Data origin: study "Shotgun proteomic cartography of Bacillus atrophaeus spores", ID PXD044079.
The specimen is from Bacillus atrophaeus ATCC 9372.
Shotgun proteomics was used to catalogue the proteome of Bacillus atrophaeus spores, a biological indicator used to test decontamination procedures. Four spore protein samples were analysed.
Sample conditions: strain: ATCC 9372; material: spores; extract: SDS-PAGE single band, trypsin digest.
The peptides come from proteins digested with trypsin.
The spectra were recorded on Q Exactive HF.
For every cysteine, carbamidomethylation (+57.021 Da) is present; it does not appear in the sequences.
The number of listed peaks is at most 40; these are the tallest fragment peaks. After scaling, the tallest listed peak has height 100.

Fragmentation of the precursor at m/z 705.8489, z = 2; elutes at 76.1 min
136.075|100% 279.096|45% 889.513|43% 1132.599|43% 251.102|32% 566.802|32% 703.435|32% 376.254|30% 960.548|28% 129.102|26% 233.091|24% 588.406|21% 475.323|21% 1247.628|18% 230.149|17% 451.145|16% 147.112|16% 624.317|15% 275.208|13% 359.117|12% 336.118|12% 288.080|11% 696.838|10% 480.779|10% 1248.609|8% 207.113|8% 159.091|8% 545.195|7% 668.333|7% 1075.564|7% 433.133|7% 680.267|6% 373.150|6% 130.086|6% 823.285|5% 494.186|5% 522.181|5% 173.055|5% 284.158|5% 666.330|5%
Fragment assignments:
y1 +K	147.112
y2 +K	275.208
y3 +T	376.254
y4 +V	475.323
y5 +I	588.406
y6 +D	703.435
y7 +W	889.513
y8 +A	960.548
y8^2	480.779
y10 +GD	1132.599
y10^2	566.802
y11 +D	1247.628
y11^2	624.317
b2 +YD	279.096
b3 +G	336.118
b4 +D	451.145
b5 +A	522.181
b7 +WD	823.285
y1-18	129.102
y1-17	130.086
b4-18	433.133
a2	251.102
a5	494.186
prec-18^2	696.838
int. DG	173.055
int. TK	230.149
int. DGD	288.080
int. DGDA	359.117
int. DAW	373.150
immonium Y	136.075
immonium W	159.091
Top hit: YDGDAWDIVTKK, 99%
Modified residues: none
Formula: C64H95N15O21
Theoretical neutral mass: 1409.6827 Da
Precursor mass error: +0.4 ppm
Bond coverage: 11 of 11
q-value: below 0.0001
Organism: Bacillus atrophaeus